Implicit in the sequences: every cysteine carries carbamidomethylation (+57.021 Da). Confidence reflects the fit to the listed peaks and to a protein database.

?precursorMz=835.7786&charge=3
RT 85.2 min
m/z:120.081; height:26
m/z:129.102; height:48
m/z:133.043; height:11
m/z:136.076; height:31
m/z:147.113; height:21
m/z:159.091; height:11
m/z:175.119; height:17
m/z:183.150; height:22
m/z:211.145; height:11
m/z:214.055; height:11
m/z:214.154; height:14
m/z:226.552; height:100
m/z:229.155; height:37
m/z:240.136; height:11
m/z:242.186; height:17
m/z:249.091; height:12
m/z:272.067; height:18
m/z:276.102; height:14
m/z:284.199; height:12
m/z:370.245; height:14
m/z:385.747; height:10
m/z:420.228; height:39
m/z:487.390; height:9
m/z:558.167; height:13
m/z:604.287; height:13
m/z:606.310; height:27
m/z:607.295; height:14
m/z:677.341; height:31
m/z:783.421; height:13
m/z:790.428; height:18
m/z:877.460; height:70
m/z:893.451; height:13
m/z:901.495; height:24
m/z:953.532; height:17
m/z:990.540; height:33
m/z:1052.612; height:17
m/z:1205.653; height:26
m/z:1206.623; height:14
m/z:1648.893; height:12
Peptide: LKQIADNLGVTM[Oxidation]SQLSIAWCLK (confident, 99%)
Modifications: oxidation on M12 | Share of listed intensity explained: 47% | Backbone bonds with an ion: 12 of 21 | Taxon: Fervidobacterium changbaicum | Measured neutral mass: 2504.314 Da
Fragment matches: 877.46: y7; 129.10: y1-H2O; 420.23: y3; 990.54: y8; 677.34: y5; 606.31: y4; 1205.65: y10; 147.11: y1; 790.43: y6; 1052.61: b10; 953.53: b9; 242.19: b2; 370.25: b3; 249.09: internal-TM[Oxidation]; 133.04: Imm-C(cam); 159.09: Imm-W

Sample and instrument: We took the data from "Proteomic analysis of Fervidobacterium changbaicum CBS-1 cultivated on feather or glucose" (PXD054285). Sampled organism(s): Fervidobacterium changbaicum. Sample conditions: strain: CBS-1; genome: CP026721. The protease used was trypsin. The peptides were measured on Orbitrap Exploris 480.